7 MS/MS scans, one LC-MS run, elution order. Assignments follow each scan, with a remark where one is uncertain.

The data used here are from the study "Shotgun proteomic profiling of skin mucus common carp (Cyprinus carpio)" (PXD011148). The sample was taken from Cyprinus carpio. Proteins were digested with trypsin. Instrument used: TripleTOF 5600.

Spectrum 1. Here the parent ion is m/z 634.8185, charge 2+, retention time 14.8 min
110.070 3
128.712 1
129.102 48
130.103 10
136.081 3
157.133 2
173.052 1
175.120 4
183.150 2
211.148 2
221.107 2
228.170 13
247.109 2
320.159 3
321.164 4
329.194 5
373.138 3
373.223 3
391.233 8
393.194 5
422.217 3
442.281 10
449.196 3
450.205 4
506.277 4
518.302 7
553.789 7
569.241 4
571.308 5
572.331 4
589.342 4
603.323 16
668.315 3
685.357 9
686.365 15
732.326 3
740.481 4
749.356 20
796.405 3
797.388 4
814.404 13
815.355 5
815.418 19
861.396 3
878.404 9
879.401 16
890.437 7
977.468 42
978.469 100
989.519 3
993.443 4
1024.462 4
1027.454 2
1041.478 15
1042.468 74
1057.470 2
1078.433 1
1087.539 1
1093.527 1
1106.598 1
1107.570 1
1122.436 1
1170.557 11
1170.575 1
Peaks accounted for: no assignments
Peptide call: none found
Part of the spectrum fits: HQGVM[Oxidation]VGM[Oxidation]GQKDSYVGDEAQSKR, 4+, precursor 635.55. Ions: y1 175.120, b4 422.217, y4 518.302, y5 589.342, b6 668.315, y8 890.437

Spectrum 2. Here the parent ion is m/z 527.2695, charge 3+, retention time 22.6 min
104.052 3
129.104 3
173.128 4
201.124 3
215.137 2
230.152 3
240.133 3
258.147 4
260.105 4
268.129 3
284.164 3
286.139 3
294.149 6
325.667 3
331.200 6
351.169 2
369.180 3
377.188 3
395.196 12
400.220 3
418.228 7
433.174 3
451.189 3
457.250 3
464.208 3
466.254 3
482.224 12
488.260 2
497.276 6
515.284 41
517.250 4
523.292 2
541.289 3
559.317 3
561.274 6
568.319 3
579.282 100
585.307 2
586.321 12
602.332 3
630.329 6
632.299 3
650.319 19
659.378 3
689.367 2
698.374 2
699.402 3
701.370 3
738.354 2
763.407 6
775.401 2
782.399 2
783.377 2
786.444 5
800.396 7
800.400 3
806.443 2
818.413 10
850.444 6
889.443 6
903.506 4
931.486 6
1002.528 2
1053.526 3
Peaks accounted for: no assignments
Peptide call: no reliable match

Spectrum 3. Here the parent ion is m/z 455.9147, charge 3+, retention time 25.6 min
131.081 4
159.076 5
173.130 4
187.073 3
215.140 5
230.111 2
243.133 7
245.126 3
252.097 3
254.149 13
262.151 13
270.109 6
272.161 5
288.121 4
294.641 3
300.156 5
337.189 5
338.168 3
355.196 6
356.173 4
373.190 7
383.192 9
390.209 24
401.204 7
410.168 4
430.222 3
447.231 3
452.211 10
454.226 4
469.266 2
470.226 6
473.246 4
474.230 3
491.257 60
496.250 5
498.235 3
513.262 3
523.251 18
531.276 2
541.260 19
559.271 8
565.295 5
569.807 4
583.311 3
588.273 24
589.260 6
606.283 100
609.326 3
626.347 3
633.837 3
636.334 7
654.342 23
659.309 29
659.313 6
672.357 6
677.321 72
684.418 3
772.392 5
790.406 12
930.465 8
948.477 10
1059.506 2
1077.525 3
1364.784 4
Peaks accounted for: no assignments
Peptide call: unknown

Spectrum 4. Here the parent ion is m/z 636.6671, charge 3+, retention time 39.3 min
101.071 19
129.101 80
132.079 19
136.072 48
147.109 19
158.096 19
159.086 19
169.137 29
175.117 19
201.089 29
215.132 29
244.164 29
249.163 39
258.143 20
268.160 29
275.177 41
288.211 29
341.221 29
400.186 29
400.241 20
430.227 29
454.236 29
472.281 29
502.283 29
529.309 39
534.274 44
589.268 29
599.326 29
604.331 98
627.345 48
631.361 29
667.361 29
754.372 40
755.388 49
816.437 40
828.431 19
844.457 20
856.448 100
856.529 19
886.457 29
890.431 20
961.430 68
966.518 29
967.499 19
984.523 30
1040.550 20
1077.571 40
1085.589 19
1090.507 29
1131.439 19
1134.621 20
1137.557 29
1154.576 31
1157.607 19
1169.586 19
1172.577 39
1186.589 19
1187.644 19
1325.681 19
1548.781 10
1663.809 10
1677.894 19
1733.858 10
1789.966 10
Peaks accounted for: no assignments
Peptide call: no reliable match

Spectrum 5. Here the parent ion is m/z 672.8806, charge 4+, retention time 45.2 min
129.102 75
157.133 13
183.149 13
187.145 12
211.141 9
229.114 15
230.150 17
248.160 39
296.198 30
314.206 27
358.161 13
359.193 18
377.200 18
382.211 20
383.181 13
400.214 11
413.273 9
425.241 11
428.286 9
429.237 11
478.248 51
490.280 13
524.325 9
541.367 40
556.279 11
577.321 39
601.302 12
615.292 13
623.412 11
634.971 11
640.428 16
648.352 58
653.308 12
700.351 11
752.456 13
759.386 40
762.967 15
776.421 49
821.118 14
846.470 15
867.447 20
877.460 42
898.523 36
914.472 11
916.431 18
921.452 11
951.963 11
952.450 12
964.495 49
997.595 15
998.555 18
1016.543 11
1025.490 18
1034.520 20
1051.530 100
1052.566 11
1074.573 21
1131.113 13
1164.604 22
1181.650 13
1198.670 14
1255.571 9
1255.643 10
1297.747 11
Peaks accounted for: no assignments
Peptide call: no peptide assigned

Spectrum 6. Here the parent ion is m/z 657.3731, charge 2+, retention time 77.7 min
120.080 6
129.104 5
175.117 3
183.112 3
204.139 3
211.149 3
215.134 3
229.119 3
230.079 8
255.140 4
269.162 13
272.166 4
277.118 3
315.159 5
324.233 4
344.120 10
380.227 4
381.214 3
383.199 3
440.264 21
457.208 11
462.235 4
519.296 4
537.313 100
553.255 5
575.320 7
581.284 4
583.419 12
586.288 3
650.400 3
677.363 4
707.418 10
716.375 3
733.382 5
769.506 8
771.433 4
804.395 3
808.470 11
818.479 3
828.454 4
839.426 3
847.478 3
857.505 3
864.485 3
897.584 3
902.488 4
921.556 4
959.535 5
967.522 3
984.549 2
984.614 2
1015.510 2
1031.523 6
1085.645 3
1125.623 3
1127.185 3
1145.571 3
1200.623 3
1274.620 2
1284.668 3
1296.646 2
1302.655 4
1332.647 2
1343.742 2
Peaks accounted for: no assignments
Peptide call: unassigned

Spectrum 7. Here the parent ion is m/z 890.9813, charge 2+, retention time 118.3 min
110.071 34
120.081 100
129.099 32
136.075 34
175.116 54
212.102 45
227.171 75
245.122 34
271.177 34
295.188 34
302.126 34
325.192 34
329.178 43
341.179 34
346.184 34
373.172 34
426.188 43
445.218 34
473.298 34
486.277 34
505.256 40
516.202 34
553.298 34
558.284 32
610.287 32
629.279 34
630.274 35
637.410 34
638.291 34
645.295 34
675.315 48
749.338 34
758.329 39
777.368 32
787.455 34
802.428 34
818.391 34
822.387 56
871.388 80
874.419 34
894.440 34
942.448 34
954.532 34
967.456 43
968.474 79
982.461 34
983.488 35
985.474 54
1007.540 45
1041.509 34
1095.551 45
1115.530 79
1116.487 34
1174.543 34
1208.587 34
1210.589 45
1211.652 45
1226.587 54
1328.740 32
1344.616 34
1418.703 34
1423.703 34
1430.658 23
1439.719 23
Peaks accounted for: no assignments
Peptide call: unassigned